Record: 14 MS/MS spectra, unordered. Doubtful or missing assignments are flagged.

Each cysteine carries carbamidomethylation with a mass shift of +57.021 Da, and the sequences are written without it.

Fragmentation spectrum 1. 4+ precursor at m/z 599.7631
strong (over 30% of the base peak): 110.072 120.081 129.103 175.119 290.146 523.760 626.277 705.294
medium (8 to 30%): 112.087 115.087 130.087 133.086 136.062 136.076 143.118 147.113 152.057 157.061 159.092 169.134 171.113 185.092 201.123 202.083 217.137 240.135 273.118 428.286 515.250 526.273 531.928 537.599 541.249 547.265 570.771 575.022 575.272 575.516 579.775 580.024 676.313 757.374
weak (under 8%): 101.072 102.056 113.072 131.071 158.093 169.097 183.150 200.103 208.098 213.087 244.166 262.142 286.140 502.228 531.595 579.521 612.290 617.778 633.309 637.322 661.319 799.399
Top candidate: not identified

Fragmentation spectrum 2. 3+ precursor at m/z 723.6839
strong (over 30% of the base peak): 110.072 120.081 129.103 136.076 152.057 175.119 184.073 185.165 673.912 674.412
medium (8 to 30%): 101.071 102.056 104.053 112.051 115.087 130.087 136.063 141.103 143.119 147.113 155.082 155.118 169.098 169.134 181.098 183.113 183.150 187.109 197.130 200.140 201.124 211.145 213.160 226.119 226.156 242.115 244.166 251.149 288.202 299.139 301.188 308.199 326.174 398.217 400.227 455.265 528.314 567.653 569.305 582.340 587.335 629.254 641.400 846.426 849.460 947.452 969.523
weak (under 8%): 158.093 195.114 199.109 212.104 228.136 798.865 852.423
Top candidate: no reliable match

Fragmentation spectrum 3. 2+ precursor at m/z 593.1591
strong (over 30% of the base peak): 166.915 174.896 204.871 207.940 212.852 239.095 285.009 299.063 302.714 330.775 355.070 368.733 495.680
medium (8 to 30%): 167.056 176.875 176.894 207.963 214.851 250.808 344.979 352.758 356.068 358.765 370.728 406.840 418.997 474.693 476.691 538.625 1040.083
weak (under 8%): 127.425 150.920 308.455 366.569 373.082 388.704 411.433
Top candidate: no confident match

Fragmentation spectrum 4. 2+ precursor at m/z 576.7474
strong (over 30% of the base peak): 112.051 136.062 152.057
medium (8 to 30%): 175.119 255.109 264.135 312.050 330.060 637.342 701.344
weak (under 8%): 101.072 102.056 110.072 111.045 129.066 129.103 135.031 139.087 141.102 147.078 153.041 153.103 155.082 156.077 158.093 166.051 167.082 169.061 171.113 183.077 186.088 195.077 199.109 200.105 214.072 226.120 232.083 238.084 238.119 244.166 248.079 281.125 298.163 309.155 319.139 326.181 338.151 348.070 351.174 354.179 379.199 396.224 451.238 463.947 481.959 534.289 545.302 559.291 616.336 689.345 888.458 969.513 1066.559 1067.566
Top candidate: none found

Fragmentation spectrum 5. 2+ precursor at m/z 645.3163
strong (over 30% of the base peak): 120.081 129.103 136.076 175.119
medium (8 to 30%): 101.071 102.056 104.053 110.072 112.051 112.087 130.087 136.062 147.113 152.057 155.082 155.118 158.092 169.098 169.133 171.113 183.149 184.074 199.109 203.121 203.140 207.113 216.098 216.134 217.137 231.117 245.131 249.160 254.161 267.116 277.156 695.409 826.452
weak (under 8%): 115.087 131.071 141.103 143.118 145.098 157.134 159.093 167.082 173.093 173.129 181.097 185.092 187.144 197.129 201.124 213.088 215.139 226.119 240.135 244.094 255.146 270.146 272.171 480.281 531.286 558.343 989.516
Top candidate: unassigned

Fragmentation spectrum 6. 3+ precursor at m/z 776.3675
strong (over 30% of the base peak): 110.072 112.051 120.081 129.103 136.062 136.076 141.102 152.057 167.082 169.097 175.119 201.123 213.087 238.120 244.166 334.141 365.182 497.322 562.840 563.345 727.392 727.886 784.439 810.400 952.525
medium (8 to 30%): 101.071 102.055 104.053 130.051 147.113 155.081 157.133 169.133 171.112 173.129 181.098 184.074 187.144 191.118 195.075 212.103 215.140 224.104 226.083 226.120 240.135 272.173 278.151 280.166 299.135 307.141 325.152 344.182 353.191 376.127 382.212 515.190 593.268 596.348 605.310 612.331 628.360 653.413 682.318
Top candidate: none found

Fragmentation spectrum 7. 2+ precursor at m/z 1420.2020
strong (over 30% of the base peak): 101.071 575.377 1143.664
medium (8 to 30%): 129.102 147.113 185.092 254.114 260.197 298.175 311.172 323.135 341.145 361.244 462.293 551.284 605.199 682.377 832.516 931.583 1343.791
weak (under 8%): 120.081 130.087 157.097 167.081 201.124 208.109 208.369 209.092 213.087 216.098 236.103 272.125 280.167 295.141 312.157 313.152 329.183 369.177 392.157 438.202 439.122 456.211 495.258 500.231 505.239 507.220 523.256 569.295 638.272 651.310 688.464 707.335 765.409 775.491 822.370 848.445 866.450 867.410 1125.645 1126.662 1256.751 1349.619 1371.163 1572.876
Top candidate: no reliable match

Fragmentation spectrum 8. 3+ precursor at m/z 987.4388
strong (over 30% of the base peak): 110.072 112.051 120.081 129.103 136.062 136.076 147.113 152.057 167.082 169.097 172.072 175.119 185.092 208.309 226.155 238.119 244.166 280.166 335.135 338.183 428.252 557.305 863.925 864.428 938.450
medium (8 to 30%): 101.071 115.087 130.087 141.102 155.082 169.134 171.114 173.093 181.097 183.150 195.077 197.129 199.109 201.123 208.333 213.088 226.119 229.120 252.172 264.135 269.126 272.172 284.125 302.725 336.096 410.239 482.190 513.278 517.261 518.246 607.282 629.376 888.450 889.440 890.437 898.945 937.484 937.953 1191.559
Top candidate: not identified

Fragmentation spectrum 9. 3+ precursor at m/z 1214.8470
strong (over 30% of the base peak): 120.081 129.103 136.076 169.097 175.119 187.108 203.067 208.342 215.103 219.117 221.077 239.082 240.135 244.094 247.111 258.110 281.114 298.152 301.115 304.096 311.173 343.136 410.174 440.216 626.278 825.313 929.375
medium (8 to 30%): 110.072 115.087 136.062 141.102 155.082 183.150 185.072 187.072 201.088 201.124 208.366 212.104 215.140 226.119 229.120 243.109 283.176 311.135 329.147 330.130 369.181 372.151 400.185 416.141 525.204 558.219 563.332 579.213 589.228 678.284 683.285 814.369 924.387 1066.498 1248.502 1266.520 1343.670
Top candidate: unidentified

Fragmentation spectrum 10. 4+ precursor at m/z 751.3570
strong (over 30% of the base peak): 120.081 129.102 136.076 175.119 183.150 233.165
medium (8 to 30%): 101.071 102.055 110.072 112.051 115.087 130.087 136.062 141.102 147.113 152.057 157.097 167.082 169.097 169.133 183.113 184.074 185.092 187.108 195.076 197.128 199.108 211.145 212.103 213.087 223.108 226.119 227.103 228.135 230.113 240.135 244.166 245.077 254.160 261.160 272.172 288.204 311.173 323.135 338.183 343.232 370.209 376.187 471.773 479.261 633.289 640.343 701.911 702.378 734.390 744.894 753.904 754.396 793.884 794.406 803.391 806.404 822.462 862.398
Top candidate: not identified

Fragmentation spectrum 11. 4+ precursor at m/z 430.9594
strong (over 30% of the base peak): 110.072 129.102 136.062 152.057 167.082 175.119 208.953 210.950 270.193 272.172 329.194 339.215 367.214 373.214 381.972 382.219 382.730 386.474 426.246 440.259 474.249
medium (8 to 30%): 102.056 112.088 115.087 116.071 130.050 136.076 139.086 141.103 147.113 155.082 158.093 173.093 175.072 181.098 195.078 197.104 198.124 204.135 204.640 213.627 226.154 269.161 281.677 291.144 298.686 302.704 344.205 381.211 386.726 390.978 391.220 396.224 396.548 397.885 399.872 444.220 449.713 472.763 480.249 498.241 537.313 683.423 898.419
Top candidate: RLS[Phospho]PQGRPRS[Phospho]PPGR
How sure: fair, 80%
Fragment assignments:
- y4, 426.246
- y1, 175.119
- y3, 329.194
- b3-98, 339.215
- b2, 270.193
- imm(R-17), 112.088
- y4^2+, 213.627
- y1-17, 158.093

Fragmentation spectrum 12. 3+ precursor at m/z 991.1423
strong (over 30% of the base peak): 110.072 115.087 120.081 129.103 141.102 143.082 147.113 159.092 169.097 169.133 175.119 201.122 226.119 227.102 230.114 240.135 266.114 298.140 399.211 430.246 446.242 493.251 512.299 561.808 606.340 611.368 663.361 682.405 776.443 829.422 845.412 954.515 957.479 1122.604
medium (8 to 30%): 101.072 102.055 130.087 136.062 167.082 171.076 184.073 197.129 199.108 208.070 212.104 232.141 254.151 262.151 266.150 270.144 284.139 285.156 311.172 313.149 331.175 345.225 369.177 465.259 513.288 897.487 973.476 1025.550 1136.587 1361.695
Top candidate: no reliable match

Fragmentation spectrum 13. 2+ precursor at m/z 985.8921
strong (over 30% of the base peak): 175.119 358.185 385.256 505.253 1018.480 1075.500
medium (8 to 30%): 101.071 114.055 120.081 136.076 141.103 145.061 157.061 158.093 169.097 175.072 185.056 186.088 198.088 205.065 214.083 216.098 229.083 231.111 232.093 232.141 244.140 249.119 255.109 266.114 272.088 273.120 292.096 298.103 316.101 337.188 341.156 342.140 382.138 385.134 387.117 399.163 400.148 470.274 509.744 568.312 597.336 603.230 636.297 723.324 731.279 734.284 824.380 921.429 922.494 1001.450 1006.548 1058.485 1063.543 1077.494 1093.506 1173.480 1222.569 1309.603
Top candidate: SGSQGM[Oxidation]SFGPPTSMFNS[Phospho]R
How sure: firm, 99%
Molecular formula: C78H120N23O31PS2 | Calculated monoisotopic mass: 1969.7700 Da | Bonds covered: 5 of 17 | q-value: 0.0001 | Stretches of unproven order: S1-G2, Q4-F8, G9-M14, F15-S17
Fragment assignments:
- y10-98, 1075.500
- y9-98, 1018.480
- y1, 175.119
- y4-98, 505.253
- y3-98, 358.185
- y6-98, 723.324
- y8-98, 921.429
- y11-98, 1222.569
- y12-98, 1309.603
- b2, 145.061
- y9-98^2+, 509.744
- internal SQ, 216.098
- y10, 1173.480
- y5-98, 636.297
- b3-18, 214.083
- y2-98, 244.140
- imm(Q), 101.071
- b3, 232.093
- b5-18, 399.163
- imm(F), 120.081
- y7-98, 824.380
- y1-17, 158.093
- internal SQ-18, 198.088
- b4-18, 342.140
- internal GSQ-18, 255.109
- internal GM[Oxidation], 205.065
- internal GSQ, 273.120
- y4, 603.230
- internal QG, 186.088
- b5-17, 400.148
- internal GM[Oxidation]S, 292.096

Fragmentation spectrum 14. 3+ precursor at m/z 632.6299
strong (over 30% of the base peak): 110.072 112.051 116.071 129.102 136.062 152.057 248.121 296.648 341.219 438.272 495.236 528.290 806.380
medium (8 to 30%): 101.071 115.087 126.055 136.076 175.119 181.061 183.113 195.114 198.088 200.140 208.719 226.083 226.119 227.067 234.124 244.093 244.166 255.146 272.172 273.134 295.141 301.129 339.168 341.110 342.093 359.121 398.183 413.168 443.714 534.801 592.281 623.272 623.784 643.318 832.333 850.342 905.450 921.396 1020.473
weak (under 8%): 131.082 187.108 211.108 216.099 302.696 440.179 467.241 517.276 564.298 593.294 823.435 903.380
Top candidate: HYPPPPQS[Phospho]AGSSATPPPK
How sure: tentative, 45%
Alternatives: HYPPPPQSAGS[Phospho]SATPPPK [speculative, 15%]; HYPPPPQSAGSS[Phospho]ATPPPK [speculative, 15%]; HYPPPPQSAGSSAT[Phospho]PPPK [speculative, 10%]
Fragment assignments (top candidate):
- y1-18, 129.102
- y4, 438.272
- b4, 495.236
- imm(H), 110.072
- b5^2+, 296.648
- b4^2+, 248.121
- y3, 341.219
- b2, 301.129
- b3, 398.183
- y2, 244.166
- a2, 273.134
- imm(Q), 101.071
- imm(Y), 136.076
- internal AGS-18, 198.088
- b8-98^2+, 443.714
- internal AGS, 216.099
- internal PPPPQ, 517.276
- y9-18, 823.435
- a4, 467.241

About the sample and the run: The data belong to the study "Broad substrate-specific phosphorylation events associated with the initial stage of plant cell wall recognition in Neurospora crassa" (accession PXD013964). In terms of species, the sample is from Neurospora crassa. Enzymatic digestion was performed using trypsin. The data come from Q Exactive.